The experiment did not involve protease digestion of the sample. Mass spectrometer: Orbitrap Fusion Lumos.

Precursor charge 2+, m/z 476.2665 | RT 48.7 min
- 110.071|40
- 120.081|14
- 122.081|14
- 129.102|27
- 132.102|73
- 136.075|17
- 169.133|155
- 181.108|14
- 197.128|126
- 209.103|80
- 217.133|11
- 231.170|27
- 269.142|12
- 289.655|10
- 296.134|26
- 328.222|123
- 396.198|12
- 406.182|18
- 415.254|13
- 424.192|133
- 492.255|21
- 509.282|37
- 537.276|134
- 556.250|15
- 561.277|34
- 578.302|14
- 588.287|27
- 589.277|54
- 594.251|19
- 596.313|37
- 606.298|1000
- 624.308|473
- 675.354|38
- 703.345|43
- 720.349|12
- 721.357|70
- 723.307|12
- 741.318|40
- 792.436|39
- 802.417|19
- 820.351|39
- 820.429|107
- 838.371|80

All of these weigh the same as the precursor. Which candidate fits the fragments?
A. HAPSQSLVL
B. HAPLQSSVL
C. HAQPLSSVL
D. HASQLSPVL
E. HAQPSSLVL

HASQLSPVL, candidate D. Matched b and y fragment ions: 5 for A, 5 for B, 5 for C, 12 for D and 5 for E.

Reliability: near certain
Annotated peaks:
606.298 b6-H2O
624.308 b6
169.133 int(PV-CO)
537.276 b5
424.192 b4
197.128 int(PV)
328.222 y3
820.429 b8
209.103 b2
132.102 y1
721.357 b7
703.345 b7-H2O
110.071 imm H
792.436 a8
596.313 a6
509.282 a5
231.170 y2
296.134 b3
802.417 b8-H2O
406.182 b4-H2O
181.108 a2
415.254 y4
396.198 a4
269.142 b5++